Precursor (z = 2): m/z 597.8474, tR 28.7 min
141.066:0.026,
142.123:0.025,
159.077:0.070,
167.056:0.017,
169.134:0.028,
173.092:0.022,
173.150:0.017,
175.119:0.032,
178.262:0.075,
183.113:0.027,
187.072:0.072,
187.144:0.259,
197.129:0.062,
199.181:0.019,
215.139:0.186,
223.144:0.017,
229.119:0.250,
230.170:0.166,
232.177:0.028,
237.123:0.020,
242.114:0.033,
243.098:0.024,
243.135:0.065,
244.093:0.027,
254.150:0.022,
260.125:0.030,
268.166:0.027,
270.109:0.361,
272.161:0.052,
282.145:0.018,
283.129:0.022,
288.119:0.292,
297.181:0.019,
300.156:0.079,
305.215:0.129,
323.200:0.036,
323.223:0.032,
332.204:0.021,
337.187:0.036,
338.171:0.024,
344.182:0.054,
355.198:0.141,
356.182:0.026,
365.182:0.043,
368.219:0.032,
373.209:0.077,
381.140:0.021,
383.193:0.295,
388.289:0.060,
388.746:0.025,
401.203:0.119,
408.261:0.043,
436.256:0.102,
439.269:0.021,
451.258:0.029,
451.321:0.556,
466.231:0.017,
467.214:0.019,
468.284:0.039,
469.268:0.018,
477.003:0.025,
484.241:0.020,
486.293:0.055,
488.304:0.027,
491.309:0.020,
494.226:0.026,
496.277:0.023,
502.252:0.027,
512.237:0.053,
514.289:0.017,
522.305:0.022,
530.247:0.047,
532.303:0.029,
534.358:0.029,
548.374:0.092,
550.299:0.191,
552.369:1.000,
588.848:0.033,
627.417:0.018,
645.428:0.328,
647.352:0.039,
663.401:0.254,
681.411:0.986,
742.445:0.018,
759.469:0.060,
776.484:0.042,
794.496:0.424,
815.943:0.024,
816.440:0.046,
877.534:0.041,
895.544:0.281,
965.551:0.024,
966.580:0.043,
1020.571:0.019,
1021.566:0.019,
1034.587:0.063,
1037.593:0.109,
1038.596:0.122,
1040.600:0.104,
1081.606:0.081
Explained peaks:
  173.09 int(AT)
  187.14 int(TI-CO)
  197.13 int(TI-H2O)
  215.14 int(TI)
  229.12 b2
  243.14 int(IE)
  272.16 a3
  282.15 b3-H2O
  300.16 b3
  305.22 cleaved tag
  344.18 int(TIE)
  373.21 a4
  383.19 b4-H2O
  388.75 y4-H2O(2+)
  401.20 b4
  439.27 y5-H2O(2+)
  451.32 y1
  486.29 a5
  496.28 b5-H2O
  514.29 b5
  534.36 y2-H2O
  552.37 y2
  588.85 p-H2O(2+)
  663.40 y3-H2O
  681.41 y3
  776.48 y4-H2O
  794.50 y4
  877.53 y5-H2O
  895.54 y5
  966.58 y6
Assignment: EVATIETK[+304.2071] (confidence 70%); else none of these (confidence 30%)
Precursor neutral mass: 1193.680 Da

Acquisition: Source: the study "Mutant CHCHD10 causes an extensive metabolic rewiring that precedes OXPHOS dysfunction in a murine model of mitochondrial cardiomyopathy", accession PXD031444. Source species: Mus musculus. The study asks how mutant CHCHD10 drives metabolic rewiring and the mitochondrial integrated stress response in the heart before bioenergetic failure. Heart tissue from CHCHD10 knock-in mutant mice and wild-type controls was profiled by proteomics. Experimental condition: material: heart. The protease used was trypsin. Spectra from Orbitrap Fusion Lumos, fragmentation method HCD.